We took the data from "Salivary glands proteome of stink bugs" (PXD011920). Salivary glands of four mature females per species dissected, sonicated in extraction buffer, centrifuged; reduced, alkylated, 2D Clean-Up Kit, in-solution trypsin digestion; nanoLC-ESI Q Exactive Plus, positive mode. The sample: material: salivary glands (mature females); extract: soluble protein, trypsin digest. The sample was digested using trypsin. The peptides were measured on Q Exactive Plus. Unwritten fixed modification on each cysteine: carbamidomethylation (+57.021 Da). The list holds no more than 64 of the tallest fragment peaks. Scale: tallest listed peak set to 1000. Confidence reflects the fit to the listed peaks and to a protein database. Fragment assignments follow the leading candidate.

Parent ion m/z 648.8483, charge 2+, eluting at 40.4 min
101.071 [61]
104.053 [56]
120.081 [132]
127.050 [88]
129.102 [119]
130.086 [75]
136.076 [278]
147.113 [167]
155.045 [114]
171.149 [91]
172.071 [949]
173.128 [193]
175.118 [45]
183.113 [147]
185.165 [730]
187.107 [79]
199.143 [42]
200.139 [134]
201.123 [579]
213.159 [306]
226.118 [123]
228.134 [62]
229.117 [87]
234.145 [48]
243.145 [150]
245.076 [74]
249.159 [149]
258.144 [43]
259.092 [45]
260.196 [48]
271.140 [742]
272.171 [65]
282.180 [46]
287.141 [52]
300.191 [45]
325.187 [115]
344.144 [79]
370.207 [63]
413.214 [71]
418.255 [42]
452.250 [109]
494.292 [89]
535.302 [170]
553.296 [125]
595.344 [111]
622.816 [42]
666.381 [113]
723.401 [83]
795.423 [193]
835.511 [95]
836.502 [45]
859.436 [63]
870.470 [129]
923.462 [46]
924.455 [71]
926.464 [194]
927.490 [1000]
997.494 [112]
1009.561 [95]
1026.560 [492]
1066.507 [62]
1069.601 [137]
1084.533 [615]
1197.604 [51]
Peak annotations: 147.113 y1 +K, 452.250 y4 +GTF, 553.296 y5 +T, 666.381 y6 +L, 795.423 y7 +E, 926.464 y8 +M, 997.494 y9 +A, 1084.533 y10 +S, 213.159 b2 +VL, 300.191 b3 +S, 129.102 y1-H2O, 130.086 y1-NH3, 282.180 b3-H2O, 185.165 a2, 104.053 Imm-M, 120.081 Imm-F
Possible identities: {"VLSAMELTGTFK": "99%"}
Monoisotopic mass: 1295.6795 Da
Precursor error: +1.9 ppm
Bonds covered: 8 of 11